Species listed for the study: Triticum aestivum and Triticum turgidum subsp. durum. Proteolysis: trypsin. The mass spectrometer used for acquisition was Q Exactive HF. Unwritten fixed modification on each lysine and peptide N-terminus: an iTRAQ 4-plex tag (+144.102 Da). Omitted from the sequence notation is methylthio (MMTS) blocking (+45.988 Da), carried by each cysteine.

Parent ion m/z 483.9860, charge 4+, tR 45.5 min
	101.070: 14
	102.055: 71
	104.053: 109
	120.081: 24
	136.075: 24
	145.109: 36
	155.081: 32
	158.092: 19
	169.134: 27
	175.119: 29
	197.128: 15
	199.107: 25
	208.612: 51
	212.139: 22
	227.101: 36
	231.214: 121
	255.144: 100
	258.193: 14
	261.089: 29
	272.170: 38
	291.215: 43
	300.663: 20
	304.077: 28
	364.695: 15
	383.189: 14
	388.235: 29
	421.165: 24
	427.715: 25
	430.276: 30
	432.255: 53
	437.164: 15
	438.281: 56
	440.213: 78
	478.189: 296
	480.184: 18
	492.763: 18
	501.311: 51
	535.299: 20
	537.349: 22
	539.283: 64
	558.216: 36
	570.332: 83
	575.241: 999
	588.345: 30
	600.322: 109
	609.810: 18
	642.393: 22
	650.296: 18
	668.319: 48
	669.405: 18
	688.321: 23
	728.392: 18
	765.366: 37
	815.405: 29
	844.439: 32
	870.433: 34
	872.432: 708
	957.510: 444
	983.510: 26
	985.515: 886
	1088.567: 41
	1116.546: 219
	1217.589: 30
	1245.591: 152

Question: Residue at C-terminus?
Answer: That is arginine (R).

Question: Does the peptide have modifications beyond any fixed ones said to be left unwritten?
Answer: No, none to report.

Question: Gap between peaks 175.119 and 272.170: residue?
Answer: The gap is 97.051, which matches proline (P), residue mass 97.053.

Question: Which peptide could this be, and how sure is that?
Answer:
  SRPDQSGLMELPGCPR, 0.99

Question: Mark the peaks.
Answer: 101.07 [Imm-Q], 102.06 [Imm-E], 104.05 [Imm-M], 145.11 [cleaved tag], 155.08 [int. PG], 158.09 [y1-NH3], 175.12 [y1], 255.14 [y2-NH3], 261.09 [int. ME], 272.17 [y2], 300.66 [b4(2+)], 304.08 [int. PGC], 364.70 [b5(2+)], 421.17 [y3], 427.72 [b7-H2O(2+)], 478.19 [y4], 558.22 [y5-NH3], 575.24 [y5], 600.32 [b4], 688.32 [y6], 728.39 [b5], 815.41 [b6], 844.44 [a7], 872.43 [b7], 985.52 [b8], 1088.57 [a9], 1116.55 [b9], 1245.59 [b10]
Further peaks fit a co-eluting peptide: LTAASVPEVCK/3 at m/z 484.60, with 291.22 [y1], 430.28 [b3], 440.21 [y2], 501.31 [b4], 588.35 [b5], 668.32 [y4]